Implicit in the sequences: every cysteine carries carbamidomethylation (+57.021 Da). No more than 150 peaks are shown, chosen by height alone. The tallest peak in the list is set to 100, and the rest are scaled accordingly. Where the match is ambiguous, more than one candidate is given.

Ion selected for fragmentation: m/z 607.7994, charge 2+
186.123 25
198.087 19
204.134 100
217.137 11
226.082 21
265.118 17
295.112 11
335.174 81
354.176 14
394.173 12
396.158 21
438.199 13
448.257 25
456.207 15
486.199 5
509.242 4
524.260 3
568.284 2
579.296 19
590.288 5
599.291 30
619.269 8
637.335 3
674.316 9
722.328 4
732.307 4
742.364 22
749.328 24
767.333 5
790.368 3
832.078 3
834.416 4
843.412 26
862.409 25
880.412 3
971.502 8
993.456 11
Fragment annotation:
m/z 204.13: y(2) +GK
m/z 335.17: y(3) +M
m/z 448.26: y(4) +I
m/z 579.30: y(5) +M
m/z 742.36: y(6) +Y
m/z 843.41: y(7) +T
m/z 971.50: y(8) +K
m/z 767.33: b(6)
m/z 880.41: b(7) +I
m/z 186.12: y(2)-H2O
m/z 226.08: b(2)-H2O
m/z 354.18: b(3)-H2O
m/z 456.21: b(4)-NH3
m/z 619.27: b(5)-NH3
m/z 749.33: b(6)-H2O
m/z 862.41: b(7)-H2O
m/z 993.46: b(8)-H2O
m/z 599.29: prec-NH3^2
m/z 265.12: TY internal
m/z 295.11: YM internal
m/z 396.16: TYM internal
m/z 509.24: TYMI internal
Putative peptide: QDKTYMIMGK (prob. 99%)
PTMs: none | Molecular formula: C52H87N13O16S2 | Calculated mass: 1213.5835 Da | Intensity explained: 84% | Measured neutral mass: 1213.584 Da | Order not fixed by the main ion series: Q1-D2, G9-K10

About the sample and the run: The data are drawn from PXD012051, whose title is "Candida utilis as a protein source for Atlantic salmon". Organism of origin: Salmo salar. Atlantic salmon were fed a fishmeal control diet or diets with soybean meal and/or Candida utilis yeast to study distal intestine responses and plasma proteome changes. Plasma from four fish per diet (fishmeal, soybean meal, soybean meal plus 200 g/kg C. utilis, fishmeal plus 200 g/kg C. utilis) was sampled after 30 days of feeding and analysed by label-free proteomics. Recorded for this sample: material: blood plasma. Proteins were digested with trypsin. Source instrument: Q Exactive.